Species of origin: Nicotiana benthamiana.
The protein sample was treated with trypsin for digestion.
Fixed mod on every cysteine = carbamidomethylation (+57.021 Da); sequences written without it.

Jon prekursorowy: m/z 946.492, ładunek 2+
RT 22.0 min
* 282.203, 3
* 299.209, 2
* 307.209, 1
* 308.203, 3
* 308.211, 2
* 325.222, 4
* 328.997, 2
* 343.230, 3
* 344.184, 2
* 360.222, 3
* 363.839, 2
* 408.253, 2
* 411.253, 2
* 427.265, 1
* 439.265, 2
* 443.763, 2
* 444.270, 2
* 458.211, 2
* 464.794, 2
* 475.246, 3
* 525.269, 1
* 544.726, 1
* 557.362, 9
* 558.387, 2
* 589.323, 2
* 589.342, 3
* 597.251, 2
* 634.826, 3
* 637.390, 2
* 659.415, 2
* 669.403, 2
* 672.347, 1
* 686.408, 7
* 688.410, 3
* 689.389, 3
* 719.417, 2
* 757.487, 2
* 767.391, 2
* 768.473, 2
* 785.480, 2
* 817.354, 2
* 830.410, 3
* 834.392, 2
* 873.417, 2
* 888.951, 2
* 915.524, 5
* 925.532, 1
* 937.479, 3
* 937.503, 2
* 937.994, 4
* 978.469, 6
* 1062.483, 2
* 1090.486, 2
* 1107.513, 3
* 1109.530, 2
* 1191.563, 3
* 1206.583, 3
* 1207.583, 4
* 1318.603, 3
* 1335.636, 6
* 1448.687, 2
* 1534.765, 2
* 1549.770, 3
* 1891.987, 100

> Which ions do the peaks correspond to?
325.222 -> b3-18, 343.230 -> b3, 360.222 -> y3, 475.246 -> y4, 557.362 -> b5, 672.347 -> y6-17, 686.408 -> b6, 689.389 -> y6, 785.480 -> b7, 873.417 -> y8-18, 937.503 -> precursor-18(2+), 937.994 -> precursor-17(2+), 978.469 -> y9, 1090.486 -> y10-17, 1107.513 -> y10, 1206.583 -> y11, 1207.583 -> y11 isotope, 1318.603 -> y12-17, 1335.636 -> y12, 1448.687 -> y13, 1549.770 -> y14, 1891.987 -> precursor

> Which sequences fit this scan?
KTITLEVESSDTIDNVK - firm, 99%

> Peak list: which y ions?
y3, y4, y6, y9, y10, y11, y12, y13 and y14.

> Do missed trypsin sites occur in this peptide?
1, C-terminal to K1.